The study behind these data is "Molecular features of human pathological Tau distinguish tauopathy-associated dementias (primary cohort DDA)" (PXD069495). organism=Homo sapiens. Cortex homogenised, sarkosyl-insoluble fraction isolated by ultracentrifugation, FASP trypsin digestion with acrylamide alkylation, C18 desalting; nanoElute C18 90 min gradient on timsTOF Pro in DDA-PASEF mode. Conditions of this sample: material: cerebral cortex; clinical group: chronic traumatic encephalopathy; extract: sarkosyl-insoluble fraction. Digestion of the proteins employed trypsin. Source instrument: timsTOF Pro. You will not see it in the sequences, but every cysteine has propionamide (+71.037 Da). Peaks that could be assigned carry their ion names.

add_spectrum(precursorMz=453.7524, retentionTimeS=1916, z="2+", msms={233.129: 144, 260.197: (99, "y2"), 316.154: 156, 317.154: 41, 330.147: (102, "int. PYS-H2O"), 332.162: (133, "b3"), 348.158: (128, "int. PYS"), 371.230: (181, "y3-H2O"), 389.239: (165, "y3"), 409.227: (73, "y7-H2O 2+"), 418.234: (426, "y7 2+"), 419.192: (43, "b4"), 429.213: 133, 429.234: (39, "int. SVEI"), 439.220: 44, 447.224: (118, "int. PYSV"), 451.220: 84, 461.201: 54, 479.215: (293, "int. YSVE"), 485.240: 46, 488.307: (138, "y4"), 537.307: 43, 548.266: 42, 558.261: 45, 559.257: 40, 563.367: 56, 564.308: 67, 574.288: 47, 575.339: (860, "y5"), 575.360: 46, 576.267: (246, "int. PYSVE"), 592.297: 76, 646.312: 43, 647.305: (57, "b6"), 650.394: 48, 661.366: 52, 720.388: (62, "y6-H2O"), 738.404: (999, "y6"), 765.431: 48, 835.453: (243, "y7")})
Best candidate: APYSVEIK, probability 0.99
Mods: none | Calculated monoisotopic mass: 905.4858 Da | Error: +4.9 ppm | Bonds covered: 6 of 7 | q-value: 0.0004 | Protein's organism: Homo sapiens